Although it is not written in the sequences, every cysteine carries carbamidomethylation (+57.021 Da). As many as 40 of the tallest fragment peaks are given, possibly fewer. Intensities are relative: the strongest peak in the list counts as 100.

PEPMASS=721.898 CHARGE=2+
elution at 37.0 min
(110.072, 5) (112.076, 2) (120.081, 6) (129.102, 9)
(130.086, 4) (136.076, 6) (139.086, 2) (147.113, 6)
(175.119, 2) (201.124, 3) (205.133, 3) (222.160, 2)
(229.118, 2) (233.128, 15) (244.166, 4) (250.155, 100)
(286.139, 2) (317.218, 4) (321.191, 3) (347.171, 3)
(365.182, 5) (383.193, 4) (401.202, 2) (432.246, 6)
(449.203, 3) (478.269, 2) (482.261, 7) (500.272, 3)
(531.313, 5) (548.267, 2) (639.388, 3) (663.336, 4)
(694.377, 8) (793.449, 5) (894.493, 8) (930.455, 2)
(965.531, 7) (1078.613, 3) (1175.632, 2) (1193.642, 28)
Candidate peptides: no peptide assigned
Neutral mass: 1441.781 Da

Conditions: Source species: Ursus arctos arctos. Conditions of this sample: material: blood plasma (EDTA); extract: 50K MWCO filter permeate. The protease used was trypsin. MS/MS on Q Exactive HF, fragmentation by HCD.